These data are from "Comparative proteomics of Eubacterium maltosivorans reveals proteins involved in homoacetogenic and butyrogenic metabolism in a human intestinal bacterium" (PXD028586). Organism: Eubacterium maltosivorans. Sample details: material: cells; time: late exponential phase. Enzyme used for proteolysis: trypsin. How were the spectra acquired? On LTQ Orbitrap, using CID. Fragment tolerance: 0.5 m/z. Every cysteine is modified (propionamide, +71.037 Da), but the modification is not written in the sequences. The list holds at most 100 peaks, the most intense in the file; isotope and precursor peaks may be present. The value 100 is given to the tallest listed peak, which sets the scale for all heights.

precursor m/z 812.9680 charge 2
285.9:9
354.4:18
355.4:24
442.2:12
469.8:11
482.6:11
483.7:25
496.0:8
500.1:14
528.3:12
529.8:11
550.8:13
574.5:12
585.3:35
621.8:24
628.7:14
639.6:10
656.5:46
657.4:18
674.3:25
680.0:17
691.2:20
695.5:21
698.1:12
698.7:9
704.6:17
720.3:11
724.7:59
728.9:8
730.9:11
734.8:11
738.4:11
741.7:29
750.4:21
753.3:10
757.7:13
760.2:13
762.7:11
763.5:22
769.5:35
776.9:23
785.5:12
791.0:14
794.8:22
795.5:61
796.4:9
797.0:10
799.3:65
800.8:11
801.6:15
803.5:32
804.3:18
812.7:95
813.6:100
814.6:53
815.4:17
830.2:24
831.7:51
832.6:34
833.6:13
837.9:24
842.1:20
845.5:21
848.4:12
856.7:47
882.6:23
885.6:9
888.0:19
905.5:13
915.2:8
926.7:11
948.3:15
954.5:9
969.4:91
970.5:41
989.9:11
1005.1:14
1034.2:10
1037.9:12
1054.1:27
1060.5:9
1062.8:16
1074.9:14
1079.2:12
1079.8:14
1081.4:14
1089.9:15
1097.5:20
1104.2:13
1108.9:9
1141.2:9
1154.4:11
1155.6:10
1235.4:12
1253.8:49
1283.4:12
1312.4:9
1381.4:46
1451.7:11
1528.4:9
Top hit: VLEDAKSLIAGGVQPK (very high)
Precursor mass error: +1.2 ppm; Explained intensity: 20%; Cleavages seen: 6 of 15; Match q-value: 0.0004; Protein: Bifunctional protein FolD (folD, A0A4P9CB19); Species: Eubacterium maltosivorans; Observed mass: 1623.921 Da; Order not fixed by the main ion series: L2-K6, I9-A10, G11-V13, Q14-K16
Peak identities: y10 at 969.4, b13 at 1253.8, b8 at 856.7, y7 or b6 at 656.5, y10 isotope at 970.5, y8 at 769.5, y6 at 585.3, y9 at 882.6, y15^2 at 763.5, b11 or y11 at 1097.5, b5 or y5 at 528.3